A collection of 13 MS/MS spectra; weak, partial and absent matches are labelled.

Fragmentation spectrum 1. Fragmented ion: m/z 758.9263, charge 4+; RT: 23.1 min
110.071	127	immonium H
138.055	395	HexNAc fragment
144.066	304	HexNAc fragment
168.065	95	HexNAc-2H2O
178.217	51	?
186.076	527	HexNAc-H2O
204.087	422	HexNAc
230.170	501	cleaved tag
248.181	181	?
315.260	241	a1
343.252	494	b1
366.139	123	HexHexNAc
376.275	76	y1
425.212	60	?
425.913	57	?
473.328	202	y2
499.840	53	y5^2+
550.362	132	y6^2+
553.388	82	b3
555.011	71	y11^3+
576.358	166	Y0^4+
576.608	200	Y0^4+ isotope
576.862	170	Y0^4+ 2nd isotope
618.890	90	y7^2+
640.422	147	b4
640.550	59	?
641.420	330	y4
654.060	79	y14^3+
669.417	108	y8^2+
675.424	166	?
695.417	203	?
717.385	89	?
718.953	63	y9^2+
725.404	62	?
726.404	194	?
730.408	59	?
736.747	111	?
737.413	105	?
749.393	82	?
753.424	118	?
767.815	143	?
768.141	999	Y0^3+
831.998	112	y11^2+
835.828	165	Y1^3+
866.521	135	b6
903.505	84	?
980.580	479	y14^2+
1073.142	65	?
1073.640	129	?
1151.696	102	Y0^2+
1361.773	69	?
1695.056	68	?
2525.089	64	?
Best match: [+229.1629]-IPLSPEVTHTK[+229.1629]PAPK[+229.1629] and O-linked sugar of composition HexNAc2Hex2 (+730.264 Da), position not fixed by the fragments (confidence 0.90)

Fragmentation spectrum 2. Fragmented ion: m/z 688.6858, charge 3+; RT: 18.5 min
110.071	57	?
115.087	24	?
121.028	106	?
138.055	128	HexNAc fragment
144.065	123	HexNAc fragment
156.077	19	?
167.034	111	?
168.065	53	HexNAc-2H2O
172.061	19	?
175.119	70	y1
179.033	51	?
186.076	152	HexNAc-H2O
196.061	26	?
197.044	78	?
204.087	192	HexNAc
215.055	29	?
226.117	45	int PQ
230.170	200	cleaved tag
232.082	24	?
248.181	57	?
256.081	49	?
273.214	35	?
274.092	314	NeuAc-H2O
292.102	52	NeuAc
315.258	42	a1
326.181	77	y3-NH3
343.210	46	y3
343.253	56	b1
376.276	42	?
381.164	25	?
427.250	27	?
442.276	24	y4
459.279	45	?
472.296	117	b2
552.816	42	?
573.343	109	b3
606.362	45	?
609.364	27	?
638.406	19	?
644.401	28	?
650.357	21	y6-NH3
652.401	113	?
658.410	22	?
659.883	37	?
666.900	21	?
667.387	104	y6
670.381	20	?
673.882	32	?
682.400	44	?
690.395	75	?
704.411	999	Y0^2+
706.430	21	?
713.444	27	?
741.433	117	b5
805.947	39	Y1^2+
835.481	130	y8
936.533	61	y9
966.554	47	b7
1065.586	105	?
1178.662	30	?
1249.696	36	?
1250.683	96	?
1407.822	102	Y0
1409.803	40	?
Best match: [+229.1629]-LET[+656.2276]PAPQVPAR (confidence 0.90)

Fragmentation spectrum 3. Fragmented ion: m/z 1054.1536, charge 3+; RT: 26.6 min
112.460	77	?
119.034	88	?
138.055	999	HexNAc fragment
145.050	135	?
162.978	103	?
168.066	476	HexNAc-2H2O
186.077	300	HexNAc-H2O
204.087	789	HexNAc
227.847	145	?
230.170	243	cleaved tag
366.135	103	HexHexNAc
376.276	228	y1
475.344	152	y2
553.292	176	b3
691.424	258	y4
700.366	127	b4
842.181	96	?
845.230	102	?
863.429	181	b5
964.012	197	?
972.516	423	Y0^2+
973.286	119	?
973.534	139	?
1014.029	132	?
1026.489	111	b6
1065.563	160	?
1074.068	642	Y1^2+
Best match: [+229.1629]-EGHFYYN[+1216.4229]ISEVK[+229.1629] (confidence 0.90)

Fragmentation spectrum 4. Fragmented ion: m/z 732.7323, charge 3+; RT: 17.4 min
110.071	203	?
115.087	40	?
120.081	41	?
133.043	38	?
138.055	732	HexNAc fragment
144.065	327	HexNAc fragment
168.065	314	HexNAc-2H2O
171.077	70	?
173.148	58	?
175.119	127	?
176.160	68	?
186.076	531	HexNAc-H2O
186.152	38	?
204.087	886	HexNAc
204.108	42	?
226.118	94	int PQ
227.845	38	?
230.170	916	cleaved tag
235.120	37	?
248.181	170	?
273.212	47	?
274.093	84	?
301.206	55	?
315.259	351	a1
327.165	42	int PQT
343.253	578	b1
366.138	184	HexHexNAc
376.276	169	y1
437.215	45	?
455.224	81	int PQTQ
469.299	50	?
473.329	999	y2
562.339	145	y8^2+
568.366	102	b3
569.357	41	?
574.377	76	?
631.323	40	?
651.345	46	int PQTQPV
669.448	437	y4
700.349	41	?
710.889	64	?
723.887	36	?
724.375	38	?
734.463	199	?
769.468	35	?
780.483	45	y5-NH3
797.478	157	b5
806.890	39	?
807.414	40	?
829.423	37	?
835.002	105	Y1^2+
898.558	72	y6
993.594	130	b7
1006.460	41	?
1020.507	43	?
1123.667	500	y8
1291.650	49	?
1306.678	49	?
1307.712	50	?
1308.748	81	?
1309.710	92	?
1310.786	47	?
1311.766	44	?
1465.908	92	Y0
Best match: [+229.1629]-IPQT[+730.2644]QPVPK[+229.1629] (confidence 0.90)

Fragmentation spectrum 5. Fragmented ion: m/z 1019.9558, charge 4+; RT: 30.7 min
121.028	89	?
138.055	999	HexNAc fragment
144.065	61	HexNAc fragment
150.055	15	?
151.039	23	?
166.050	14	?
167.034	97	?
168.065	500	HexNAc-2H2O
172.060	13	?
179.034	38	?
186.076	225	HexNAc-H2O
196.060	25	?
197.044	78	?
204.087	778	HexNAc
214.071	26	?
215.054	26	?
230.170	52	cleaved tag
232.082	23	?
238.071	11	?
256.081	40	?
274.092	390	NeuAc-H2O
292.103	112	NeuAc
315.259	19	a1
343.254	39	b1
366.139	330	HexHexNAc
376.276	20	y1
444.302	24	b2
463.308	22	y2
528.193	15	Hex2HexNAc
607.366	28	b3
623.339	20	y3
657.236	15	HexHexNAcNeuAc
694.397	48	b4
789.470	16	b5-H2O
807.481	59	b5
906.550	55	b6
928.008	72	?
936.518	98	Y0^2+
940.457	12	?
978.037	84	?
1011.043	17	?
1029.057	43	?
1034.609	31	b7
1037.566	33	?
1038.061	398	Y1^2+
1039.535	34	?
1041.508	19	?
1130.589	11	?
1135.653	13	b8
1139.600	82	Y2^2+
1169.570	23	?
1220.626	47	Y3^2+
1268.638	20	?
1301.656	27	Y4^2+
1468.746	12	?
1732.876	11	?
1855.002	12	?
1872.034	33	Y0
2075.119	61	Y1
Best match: [+229.1629]-ITYSIVQTN[+2204.7724]C[+57.0215]SK[+229.1629] (confidence 0.90)

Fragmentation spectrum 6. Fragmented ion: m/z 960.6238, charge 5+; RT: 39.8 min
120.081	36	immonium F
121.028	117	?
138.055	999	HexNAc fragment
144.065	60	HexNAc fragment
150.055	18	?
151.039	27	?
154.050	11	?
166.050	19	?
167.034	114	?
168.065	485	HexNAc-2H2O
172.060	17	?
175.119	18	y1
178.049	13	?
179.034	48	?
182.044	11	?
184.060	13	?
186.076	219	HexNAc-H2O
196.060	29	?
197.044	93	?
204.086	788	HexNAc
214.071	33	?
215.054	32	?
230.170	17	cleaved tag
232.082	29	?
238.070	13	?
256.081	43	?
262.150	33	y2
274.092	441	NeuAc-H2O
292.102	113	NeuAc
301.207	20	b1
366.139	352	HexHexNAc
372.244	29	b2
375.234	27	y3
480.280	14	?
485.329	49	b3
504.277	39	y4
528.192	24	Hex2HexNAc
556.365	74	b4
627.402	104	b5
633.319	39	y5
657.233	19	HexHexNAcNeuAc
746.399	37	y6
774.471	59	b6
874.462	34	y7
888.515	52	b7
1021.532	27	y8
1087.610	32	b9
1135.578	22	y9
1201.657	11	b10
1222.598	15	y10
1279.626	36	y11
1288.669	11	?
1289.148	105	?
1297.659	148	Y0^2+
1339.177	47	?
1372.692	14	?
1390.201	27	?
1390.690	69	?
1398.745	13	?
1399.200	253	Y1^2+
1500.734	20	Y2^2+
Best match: [+229.1629]-AALAAFNAQNN[+2204.7724]GSNFQLEEISR (confidence 0.90)

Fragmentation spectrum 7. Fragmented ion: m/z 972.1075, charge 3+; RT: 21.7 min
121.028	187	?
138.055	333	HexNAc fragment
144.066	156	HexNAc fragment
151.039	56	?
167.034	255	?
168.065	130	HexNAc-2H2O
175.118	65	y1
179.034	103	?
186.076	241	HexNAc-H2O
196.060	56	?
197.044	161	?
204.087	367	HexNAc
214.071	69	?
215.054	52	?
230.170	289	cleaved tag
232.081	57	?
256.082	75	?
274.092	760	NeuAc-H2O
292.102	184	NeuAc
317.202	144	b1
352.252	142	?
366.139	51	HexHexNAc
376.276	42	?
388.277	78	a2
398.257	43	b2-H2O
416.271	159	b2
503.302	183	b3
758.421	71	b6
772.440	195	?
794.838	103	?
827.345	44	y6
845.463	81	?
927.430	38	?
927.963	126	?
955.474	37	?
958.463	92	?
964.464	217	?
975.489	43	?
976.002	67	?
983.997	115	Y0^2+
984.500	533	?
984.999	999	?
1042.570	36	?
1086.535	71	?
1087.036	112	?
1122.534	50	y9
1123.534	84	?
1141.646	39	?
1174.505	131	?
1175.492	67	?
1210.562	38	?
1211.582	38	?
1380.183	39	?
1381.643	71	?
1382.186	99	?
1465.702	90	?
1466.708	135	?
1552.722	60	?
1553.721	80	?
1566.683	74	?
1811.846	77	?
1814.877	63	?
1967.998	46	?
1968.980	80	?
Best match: [+229.1629]-SVSPSASPVVC[+57.0215]YQSNR + O-linked sugar of composition HexNAc1Hex1NeuAc2 (+947.323 Da) (site open) (confidence 0.90)

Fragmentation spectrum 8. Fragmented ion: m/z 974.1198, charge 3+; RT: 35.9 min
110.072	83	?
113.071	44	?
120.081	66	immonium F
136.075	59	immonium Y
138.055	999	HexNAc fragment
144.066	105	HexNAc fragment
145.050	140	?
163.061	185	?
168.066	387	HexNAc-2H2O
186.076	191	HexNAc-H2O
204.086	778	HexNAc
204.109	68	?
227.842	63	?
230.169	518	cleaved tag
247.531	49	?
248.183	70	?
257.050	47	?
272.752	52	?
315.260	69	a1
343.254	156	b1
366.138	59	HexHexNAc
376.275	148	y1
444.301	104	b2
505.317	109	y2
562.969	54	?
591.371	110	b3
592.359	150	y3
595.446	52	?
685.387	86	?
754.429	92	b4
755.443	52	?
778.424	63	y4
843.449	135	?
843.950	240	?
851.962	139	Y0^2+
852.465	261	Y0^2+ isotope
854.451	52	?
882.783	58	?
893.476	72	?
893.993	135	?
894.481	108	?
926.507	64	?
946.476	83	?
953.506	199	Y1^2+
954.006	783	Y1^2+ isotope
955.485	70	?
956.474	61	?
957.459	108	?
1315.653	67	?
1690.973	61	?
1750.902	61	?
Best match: [+229.1629]-LTFYGN[+1216.4229]WSEK[+229.1629] via the M+1 peak (confidence 0.90)

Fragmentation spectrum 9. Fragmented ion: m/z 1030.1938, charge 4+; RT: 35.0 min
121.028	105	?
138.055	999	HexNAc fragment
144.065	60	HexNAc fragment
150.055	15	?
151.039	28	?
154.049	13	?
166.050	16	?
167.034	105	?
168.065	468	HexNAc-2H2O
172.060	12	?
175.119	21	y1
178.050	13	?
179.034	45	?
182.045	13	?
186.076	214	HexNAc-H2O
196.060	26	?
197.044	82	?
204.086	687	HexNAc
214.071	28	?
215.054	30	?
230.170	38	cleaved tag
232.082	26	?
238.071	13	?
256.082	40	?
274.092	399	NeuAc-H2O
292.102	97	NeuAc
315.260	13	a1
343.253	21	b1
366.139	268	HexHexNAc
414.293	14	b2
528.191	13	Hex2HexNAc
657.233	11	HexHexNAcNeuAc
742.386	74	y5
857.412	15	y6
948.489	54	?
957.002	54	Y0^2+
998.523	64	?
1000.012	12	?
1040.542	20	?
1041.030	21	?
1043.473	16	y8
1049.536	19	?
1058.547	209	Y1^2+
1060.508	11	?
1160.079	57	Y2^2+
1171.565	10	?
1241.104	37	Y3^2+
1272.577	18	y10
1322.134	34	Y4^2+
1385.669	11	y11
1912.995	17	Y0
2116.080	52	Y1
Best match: [+229.1629]-LAN[+2204.7724]LTQGEDQYYLR (confidence 0.90)

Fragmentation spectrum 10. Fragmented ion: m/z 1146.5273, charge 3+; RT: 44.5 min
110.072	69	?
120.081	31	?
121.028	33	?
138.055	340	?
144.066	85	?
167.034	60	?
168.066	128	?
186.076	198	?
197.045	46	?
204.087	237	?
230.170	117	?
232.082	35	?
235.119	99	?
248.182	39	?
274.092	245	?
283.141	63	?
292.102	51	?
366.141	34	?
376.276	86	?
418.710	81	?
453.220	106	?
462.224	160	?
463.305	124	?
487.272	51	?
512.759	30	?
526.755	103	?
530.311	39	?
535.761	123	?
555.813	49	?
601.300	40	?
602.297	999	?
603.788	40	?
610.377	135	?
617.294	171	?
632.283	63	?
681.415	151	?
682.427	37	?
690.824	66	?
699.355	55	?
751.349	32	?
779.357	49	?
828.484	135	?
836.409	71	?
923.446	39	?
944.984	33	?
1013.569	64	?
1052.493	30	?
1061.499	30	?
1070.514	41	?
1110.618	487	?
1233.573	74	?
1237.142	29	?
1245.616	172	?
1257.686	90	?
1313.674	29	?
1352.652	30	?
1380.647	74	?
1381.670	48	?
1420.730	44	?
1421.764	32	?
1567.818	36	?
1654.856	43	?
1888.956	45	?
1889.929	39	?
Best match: no reliable match

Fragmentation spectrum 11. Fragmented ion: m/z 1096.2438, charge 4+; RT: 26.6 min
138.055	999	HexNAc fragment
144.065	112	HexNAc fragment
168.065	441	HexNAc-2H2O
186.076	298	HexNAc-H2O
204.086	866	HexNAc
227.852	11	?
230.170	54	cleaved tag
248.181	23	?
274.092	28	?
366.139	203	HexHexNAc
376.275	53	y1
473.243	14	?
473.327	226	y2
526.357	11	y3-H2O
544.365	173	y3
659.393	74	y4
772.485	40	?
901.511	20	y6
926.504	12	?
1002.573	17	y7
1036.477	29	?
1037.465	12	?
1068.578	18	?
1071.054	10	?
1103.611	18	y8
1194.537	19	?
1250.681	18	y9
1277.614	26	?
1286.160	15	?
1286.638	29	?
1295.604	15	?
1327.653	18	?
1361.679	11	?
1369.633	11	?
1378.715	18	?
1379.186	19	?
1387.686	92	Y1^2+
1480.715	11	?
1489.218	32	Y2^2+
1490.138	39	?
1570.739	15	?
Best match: [+229.1629]-GTNESDSATTQFTTEIDAPK[+229.1629] with an N-glycan of about 1810 Da, composition not settled, taking the precursor as the M+1 isotope peak (confidence 0.90)

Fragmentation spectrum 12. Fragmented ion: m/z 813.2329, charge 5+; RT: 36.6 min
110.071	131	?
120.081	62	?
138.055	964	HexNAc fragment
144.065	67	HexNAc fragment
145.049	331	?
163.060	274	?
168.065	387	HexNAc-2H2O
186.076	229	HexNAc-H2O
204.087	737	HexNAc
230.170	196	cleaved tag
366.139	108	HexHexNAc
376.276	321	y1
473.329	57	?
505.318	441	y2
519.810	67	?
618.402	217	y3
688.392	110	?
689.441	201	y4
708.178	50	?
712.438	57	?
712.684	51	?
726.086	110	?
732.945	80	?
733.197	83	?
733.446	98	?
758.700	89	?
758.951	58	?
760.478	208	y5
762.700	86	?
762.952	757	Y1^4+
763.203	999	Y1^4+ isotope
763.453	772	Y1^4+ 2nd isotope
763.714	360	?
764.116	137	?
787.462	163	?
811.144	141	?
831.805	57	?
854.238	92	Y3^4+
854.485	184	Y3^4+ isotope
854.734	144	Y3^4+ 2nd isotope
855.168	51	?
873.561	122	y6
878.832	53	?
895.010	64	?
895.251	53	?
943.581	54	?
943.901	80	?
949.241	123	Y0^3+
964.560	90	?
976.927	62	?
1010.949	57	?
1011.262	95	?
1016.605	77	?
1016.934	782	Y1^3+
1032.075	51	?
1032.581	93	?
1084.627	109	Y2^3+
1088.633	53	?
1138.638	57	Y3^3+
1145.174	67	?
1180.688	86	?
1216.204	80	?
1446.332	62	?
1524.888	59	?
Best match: [+229.1629]-NLEK[+229.1629]N[+1216.4229]STK[+229.1629]QEILAALEK[+229.1629] (confidence 0.90)

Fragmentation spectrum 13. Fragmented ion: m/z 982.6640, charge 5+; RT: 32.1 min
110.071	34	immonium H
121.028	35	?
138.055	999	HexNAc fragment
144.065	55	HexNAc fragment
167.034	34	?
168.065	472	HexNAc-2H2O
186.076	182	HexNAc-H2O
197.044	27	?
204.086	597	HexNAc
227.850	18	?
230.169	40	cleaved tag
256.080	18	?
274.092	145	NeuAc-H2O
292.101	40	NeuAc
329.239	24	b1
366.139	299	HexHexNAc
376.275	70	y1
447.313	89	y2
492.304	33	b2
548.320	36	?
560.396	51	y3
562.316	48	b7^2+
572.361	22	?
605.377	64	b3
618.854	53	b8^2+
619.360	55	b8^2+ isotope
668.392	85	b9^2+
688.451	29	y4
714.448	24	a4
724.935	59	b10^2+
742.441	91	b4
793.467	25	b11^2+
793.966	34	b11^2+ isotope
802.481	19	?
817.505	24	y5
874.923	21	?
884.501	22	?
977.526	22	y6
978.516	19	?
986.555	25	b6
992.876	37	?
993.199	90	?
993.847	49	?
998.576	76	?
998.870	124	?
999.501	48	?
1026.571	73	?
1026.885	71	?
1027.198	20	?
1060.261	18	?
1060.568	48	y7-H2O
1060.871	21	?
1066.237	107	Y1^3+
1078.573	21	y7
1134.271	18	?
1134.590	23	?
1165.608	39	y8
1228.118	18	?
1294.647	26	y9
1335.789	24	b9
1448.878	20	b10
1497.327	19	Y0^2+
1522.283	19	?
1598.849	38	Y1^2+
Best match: [+229.1629]-VYIHPFHLVIHN[+1913.6770]ESTC[+57.0215]EQLAK[+229.1629] via the M+2 peak (confidence 0.90)

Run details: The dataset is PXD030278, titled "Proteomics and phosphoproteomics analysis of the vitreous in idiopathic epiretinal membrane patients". Taxon: Homo sapiens. The study characterizes the vitreous proteome and phosphoproteome of patients with idiopathic epiretinal membrane, compared with patients with idiopathic macular hole as controls, to find fibrosis-related biomarkers and therapeutic targets. Samples were TMT-labelled and pooled, with parallel reaction monitoring used for verification. Sample conditions: material: vitreous humor. Proteolysis: trypsin. Precursors were fragmented using HCD; instrument: Orbitrap Exploris 480.